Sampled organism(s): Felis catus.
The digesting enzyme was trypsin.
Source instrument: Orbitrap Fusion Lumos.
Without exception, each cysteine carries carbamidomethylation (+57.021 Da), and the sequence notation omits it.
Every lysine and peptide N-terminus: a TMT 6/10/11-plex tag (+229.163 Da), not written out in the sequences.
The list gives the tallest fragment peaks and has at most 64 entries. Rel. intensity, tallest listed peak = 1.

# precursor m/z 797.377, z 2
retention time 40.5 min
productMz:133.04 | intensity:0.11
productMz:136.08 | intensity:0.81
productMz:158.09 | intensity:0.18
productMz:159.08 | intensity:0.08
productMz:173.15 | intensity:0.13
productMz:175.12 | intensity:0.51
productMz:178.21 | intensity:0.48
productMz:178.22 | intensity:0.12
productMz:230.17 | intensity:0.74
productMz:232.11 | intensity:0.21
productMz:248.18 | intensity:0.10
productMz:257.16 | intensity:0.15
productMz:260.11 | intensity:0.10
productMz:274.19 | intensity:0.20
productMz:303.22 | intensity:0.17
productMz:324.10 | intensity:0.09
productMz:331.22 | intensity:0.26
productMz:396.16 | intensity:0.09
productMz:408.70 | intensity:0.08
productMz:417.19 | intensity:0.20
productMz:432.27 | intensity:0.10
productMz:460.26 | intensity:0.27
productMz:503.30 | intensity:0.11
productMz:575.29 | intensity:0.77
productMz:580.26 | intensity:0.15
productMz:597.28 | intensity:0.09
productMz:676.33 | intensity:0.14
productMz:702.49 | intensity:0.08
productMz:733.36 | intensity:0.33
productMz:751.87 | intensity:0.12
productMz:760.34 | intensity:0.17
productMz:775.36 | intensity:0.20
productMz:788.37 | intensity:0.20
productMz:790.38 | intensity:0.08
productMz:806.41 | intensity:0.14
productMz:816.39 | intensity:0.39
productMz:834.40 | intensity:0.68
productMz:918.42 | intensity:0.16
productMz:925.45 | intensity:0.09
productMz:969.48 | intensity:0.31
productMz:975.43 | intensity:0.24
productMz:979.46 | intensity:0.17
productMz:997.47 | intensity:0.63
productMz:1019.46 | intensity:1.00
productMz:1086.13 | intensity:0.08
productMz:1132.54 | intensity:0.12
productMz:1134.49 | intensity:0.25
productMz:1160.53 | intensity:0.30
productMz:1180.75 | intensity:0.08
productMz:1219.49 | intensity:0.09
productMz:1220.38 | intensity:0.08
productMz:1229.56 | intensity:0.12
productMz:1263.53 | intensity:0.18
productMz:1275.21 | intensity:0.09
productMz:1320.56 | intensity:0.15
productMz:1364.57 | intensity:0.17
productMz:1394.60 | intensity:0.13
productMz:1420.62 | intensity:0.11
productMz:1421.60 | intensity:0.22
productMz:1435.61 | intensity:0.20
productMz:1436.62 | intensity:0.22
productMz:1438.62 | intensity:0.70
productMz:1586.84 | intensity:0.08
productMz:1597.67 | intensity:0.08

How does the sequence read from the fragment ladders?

A neutral mass of 1592.739 Da follows from the precursor at m/z 797.377 with charge 2+.

From the C-terminus, the y series, with water plus one proton (19.018) as its origin:
y1 175.12: +156.10 = R
y2 274.19: +99.07 = V
y4 597.28: +323.09 = perhaps C(+57.02) + Y (order unknown)
y5 760.34: +163.06 = Y
y7 918.42: +158.08 = perhaps A + S, or G + T (order unknown)
y8 1019.46: +101.04 = T
y9 1134.49: +115.03 = D
y10 1263.53: +129.04 = E
Taking the last y ion from MH+ leaves 330.22 = T with the terminal +229.16

The b ions, taken from the N-terminus, build up from a proton (1.007):
b1 331.22: +330.21 = T with the terminal +229.16
b2 460.26: +129.04 = E
b3 575.29: +115.03 = D
b4 676.33: +101.04 = T
b5 733.36: +57.03 = G
b6 834.40: +101.04 = T
b7 997.47: +163.07 = Y
b8 1160.53: +163.06 = Y
b9 1320.56: +160.03 = C(+57.02)
Last b ion to MH+ minus water: 255.18 = perhaps R + V (order unknown)

Matched peptide: TEDTGTYYCVR. Calculated mass: 1592.734 Da.

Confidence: high
Explained peaks: y1 = 175.12, y2 = 274.19, y4 = 597.28, y5 = 760.34, y7 = 918.42, y8 = 1019.46, y9 = 1134.49, y10 = 1263.53, b1 = 331.22, b2 = 460.26, b3 = 575.29, b4 = 676.33, b5 = 733.36, b6 = 834.40, b7 = 997.47, b8 = 1160.53, b9 = 1320.56, y1-NH3 = 158.09, y2-NH3 = 257.16, y3-NH3 = 417.19, y4-NH3 = 580.26, b6-H2O = 816.39, b7-H2O = 979.46, a1 = 303.22, a2 = 432.27, a6 = 806.41, a7 = 969.48, a8 = 1132.54, precursor-H2O(2+) = 788.37, int(TG) = 159.08, int(CV-CO) = 232.11, int(CV) = 260.11, int(YC) = 324.10, immonium C(cam) = 133.04, immonium Y = 136.08, tag ion = 230.17